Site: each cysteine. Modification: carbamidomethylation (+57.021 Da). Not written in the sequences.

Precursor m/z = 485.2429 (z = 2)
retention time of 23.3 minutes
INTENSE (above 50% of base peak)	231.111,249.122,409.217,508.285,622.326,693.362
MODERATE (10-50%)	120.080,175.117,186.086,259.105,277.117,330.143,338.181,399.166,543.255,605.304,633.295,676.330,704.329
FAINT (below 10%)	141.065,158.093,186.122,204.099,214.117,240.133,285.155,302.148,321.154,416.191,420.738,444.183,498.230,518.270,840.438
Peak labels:
F immonium 120.08
y1-NH3 158.09
y1 175.12
int. AN 186.09
int. NV-CO 186.12
int. NV 214.12
a2 249.12
b2-H2O 259.11
b2 277.12
int. ANV 285.16
y2-NH3 321.15
b3-H2O 330.14
y2 338.18
y3 409.22
b4-H2O 444.18
y4 508.29
b5-H2O 543.26
y5-NH3 605.30
y5 622.33
y6-NH3 676.33
y6 693.36
y7 840.44
Peptide candidates:
* EFANVAYR 0.99
Elemental formula: C44H64N12O13; Calculated mass: 968.4716 Da; Explained intensity: 81%; Bond coverage: 7 of 7; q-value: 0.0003; Neutral mass: 968.471 Da; Order not fixed by the main ion series: none

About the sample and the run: Protein digestion was performed with trypsin. Acquired on Orbitrap Exploris 480 with HCD.